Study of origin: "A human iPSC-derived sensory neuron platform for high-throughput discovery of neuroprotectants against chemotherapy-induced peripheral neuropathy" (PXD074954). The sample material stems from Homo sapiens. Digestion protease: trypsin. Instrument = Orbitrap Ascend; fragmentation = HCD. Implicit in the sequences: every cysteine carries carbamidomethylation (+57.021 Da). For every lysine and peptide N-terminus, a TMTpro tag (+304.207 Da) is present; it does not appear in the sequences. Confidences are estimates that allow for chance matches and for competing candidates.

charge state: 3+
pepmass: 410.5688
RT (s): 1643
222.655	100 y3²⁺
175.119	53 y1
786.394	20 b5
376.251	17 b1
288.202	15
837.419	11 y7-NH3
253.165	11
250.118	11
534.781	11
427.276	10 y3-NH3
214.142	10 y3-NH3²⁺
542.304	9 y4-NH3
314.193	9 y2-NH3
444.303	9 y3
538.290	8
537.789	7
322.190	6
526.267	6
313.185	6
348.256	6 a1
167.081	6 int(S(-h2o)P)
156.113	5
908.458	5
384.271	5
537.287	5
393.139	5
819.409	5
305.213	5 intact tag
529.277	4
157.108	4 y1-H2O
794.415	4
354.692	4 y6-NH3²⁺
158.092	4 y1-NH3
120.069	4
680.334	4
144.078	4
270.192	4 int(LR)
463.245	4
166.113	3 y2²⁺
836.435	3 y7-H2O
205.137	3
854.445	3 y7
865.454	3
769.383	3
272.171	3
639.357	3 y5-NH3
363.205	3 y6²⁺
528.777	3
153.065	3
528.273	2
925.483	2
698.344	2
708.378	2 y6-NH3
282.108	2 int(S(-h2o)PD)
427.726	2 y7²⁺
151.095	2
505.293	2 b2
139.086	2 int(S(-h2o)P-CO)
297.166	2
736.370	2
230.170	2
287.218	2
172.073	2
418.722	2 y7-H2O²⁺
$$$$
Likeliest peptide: AES(-h2o)PDLRR - good
Mods: dehydration on S3
Elemental formula: C46[13C]7H89N15[15N]2O16
Explained intensity: 64%
Protein match: Pre-mRNA 3'-end-processing factor FIP1 (FIP1L1, Q6UN15)
Position in protein: 302-309
Observed mass: 1228.685 Da
Order not shown by the fragments: S3-D5